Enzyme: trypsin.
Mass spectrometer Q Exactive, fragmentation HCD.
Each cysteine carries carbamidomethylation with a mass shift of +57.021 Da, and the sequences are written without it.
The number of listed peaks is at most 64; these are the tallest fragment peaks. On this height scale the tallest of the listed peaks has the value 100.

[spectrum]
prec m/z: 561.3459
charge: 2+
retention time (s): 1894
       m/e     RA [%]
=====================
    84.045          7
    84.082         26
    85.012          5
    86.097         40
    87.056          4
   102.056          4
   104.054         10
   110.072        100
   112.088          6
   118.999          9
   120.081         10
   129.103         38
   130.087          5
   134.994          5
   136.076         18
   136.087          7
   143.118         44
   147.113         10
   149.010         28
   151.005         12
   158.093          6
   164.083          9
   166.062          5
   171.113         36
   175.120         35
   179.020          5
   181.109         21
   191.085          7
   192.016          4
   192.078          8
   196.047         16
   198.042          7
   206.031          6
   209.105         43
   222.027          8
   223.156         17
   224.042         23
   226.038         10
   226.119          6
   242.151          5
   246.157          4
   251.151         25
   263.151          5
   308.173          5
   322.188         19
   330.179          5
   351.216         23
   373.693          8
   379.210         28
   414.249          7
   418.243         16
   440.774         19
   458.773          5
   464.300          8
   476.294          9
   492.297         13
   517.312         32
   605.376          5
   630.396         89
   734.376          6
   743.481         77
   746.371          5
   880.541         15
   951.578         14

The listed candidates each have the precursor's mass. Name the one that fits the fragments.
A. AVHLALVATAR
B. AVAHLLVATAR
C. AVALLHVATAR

Answer: B
Matches among the b and y ions: 12 for A, 15 for B and 11 for C.

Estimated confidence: confident
Peak annotations: 175.120 y1 +R, 246.157 y2 +A, 418.243 y4 +AT, 517.312 y5 +V, 630.396 y6 +L, 743.481 y7 +L, 880.541 y8 +H, 440.774 y8(2+), 951.578 y9 +A, 476.294 y9(2+), 171.113 b2 +AV, 242.151 b3 +A, 379.210 b4 +H, 492.297 b5 +L, 605.376 b6 +L, 158.093 y1-17, 330.179 y3-17, 143.118 a2, 351.216 a4, 464.300 a5, 181.109 int AH-28, 209.105 int AH, 223.156 int HL-28, 251.151 int HL, 308.173 int VAH, 322.188 int AHL, 86.097 immonium L/I, 110.072 immonium H, 112.088 immonium R-17